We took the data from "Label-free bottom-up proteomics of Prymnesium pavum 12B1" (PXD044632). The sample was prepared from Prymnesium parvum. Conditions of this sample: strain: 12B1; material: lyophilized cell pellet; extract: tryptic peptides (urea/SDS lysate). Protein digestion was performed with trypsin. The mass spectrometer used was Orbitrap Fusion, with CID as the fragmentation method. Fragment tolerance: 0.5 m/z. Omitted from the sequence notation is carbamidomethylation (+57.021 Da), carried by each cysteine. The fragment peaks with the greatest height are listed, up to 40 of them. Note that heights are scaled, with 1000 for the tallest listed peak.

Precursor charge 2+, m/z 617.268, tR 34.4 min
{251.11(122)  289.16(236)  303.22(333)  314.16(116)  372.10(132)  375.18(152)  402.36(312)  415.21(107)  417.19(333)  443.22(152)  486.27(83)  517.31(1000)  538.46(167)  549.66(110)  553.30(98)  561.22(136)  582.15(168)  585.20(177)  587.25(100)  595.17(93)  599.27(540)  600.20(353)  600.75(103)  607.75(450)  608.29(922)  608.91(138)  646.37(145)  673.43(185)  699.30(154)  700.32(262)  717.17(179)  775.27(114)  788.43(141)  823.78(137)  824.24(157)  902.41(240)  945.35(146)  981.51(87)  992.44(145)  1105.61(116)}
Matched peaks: 289.16 y(2); 314.16 b(3)-H2O; 402.36 y(3); 517.31 y(4); 561.22 b(5); 608.29 precursor-H2O 2+; 673.43 y(6); 699.30 b(7)-H2O; 700.32 b(7)-NH3; 717.17 b(7); 788.43 y(7); 902.41 y(8); 945.35 b(9)
Ranking:
  DSENDGVDINR: 99%
Modifications: none
Formula: C47H76N16O23
Monoisotopic mass: 1232.5269 Da
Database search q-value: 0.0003
Species: Prymnesium parvum
Precursor neutral mass: 1232.521 Da
Order not fixed by the main ion series: D1-E3, G6-V7, N10-R11